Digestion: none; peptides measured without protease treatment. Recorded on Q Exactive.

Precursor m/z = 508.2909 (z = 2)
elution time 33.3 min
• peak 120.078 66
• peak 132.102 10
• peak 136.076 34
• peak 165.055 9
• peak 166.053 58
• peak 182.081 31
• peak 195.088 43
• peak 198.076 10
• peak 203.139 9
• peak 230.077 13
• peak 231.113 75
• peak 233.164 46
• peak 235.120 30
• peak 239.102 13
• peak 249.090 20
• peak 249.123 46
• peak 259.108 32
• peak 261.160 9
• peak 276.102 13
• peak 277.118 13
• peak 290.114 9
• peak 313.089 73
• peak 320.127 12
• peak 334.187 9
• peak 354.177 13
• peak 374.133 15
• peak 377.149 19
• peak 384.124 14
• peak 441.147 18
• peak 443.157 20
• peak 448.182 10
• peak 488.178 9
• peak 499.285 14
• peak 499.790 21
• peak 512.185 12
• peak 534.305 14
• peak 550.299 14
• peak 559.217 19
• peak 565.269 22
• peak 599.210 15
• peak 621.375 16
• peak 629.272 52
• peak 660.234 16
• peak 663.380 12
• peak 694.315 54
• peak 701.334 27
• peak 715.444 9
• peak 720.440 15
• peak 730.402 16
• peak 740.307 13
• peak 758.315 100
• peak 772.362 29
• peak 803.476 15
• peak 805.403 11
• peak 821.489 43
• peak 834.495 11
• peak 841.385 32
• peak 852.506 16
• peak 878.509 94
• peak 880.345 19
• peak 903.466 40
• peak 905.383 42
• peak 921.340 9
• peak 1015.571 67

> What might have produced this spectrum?
HGTVVALRY, probability 0.99

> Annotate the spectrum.
136.076 [immonium Y], 182.081 [y1], 195.088 [b2], 499.285 [prec-H2O^2], 621.375 [y5], 720.440 [y6], 803.476 [y7-H2O], 821.489 [y7], 834.495 [b8], 878.509 [y8], 1015.571 [prec]

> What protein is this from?
Sialate O-acetylesterase (SIAE, Q9HAT2), residues 472 to 480.